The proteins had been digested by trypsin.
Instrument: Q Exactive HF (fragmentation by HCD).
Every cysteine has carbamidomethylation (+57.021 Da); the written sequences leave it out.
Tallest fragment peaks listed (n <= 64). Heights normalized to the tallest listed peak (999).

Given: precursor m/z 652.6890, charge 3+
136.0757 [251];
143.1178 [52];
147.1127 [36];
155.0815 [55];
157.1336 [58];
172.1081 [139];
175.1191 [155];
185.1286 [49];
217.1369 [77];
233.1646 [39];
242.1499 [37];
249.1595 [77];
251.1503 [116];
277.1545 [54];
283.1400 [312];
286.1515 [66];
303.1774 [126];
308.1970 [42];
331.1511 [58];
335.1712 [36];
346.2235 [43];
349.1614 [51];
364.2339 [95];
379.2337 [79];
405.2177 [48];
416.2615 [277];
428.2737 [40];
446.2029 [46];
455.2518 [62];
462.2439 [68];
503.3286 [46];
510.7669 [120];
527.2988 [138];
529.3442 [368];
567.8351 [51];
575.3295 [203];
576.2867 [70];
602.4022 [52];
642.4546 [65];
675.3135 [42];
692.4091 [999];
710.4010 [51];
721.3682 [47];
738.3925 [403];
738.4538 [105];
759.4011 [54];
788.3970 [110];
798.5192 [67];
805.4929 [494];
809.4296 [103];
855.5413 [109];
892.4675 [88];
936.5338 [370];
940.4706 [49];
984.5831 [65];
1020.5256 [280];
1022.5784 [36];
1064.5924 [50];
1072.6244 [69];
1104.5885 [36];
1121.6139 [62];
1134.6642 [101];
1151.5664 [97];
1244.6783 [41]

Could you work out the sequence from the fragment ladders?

The precursor at m/z 652.6890 with charge 3+ has a neutral mass of 1955.045 Da.

y series (read from the C-terminus; start 19.018, water plus a proton):
y1 175.1191: +156.1013 = R
y2 303.1774: +128.0583 = Q
y3 416.2615: +113.0841 = L/I
y4 529.3442: +113.0827 = L/I
y5 692.4091: +163.0649 = Y
y6 805.4929: +113.0838 = L/I
y7 936.5338: +131.0409 = M
y8 1064.5924: +128.0586 = Q
y9 1121.6139: +57.0215 = G
What remains between the final y ion and the whole peptide (MH+)? 834.44 = an unassigned stretch

b series, N-terminal end first, starting from the mass of a proton (1.007):
b(n) 349.1614: +348.1541 = an unassigned stretch
b(n) 462.2439: +113.0825 = L/I
b(n) 575.3295: +113.0856 = L/I
b(n) 738.3925: +163.0630 = Y
b(n) 892.4675: +154.0750 = a gap that may be G + P (this step gives no order)
b(n) 1020.5256: +128.0581 = Q
b(n) 1151.5664: +131.0408 = M

Between the cleavages of b 738.3925 and y 1121.6139, by the precursor mass: 97.05 = P

These singly charged ions give only part of the sequence: {348.1541}LLYPGQMLYLLQR. Any L could be I.

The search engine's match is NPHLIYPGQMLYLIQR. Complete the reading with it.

NPH weighs 348.155, for the gap of 348.1541.
The peptide's calculated mass is 1955.045 Da.

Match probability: 99%
Marked peaks:
ion	m/z
y5+	692.4091
y6+	805.4929
b6+	738.3925
y7+	936.5338
y4+	529.3442
internal PGQ	283.1400
b9+	1020.5256
y3+	416.2615
immonium Y	136.0757
b5+	575.3295
y1+	175.1191
internal HLIY	527.2988
y2+	303.1774
b9++	510.7669
internal HL	251.1503
b10+	1151.5664
internal HLI	364.2339
b8+	892.4675
internal IY-CO	249.1595
b10++	576.2867
b4+	462.2439
y2-NH3+	286.1515
y9+	1121.6139
b3-H2O+	331.1511
internal PG	155.0815
internal IY	277.1545
a6+	710.4010
b3+	349.1614
y8+	1064.5924
b6-NH3+	721.3682
internal YPGQ	446.2029
internal IQ	242.1499
y9-NH3+	1104.5885